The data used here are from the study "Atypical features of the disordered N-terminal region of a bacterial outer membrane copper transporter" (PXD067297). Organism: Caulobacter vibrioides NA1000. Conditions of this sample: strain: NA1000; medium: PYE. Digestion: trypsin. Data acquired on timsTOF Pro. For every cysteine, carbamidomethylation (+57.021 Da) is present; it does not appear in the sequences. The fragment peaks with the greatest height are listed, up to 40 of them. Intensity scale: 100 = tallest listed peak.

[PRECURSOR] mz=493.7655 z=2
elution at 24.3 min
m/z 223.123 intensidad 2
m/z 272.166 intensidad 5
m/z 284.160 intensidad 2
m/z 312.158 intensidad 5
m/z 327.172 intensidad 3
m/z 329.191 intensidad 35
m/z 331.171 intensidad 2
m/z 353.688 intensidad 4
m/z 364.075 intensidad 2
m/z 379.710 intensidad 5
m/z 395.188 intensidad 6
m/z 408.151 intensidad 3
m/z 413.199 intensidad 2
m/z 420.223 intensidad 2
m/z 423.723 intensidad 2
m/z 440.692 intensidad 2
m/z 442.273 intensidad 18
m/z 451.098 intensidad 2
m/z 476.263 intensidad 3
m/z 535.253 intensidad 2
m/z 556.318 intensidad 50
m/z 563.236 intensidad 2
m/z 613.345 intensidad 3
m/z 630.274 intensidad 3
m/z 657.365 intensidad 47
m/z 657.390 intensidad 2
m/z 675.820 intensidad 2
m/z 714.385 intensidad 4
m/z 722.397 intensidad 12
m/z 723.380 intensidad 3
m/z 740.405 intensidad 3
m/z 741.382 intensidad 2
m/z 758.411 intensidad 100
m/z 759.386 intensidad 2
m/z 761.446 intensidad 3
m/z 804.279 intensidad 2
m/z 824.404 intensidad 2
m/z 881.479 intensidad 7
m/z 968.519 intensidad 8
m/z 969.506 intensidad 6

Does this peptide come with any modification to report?
Negative.

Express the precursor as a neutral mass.
Evaluating 2 × (m/z − 1.00728) gives 985.516 Da.

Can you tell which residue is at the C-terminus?
R, arginine.

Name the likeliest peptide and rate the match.
DLTTNIGPR (confident)

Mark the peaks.
329.191 -> y3; 379.710 -> y7 2+; 413.199 -> b4-H2O; 442.273 -> y4; 556.318 -> y5; 657.365 -> y6; 740.405 -> y7-H2O; 741.382 -> y7-NH3; 758.411 -> y7

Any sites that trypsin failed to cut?
None.

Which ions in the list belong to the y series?
y3, y4, y5, y6 and y7.

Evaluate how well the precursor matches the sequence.
The calculated m/z comes out at 493.7669, for an error of -2.8 ppm.